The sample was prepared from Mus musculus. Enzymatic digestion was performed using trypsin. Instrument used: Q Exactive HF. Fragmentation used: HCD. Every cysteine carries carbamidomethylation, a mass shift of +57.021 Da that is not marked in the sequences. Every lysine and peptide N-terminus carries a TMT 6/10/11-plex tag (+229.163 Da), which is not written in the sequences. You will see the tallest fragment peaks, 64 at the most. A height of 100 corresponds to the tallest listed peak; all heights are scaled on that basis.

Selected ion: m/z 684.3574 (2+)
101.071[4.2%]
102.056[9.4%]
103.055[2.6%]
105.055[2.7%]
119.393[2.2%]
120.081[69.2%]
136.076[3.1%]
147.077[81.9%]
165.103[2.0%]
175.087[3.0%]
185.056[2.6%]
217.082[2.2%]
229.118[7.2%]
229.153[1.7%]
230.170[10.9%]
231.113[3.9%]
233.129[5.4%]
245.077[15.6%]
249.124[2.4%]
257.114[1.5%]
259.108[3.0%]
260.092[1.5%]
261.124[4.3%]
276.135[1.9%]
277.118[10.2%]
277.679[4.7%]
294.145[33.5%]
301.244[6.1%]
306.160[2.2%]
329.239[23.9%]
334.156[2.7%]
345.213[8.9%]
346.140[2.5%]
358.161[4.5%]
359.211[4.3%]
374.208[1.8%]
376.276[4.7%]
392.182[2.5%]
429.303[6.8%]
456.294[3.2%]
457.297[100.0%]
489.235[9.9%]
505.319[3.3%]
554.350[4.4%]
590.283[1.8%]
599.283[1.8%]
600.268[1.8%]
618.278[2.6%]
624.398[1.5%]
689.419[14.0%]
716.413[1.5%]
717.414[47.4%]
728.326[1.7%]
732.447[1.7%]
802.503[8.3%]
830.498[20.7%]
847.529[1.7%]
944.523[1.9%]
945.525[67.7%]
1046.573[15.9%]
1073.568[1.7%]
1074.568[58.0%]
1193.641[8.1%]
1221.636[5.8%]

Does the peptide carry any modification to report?
Nope.

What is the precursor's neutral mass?
M = (m/z − 1.00728) × 2 = 1366.700 Da.

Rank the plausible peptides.
VQPYLDEFQ (confidence 99%)

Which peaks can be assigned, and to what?
imm. Q 101.071, imm. E 102.056, imm. F 120.081, imm. Y 136.076, y1 147.077, int. DE-CO 217.082, int. LD 229.118, whole tag 230.170, int. PY-CO 233.129, int. DE 245.077, int. PY 261.124, y2-H2O 276.135, y2-NH3 277.118, y2 294.145, a1 301.244, b1 329.239, int. LDE 358.161, int. PYL 374.208, int. YLD 392.182, a2 429.303, b2 457.297, int. PYLD 489.235, b3 554.350, int. PYLDE 618.278, a4 689.419, b4 717.414, a5 802.503, b5 830.498, b6 945.525, a7 1046.573, b7 1074.568, a8 1193.641, b8 1221.636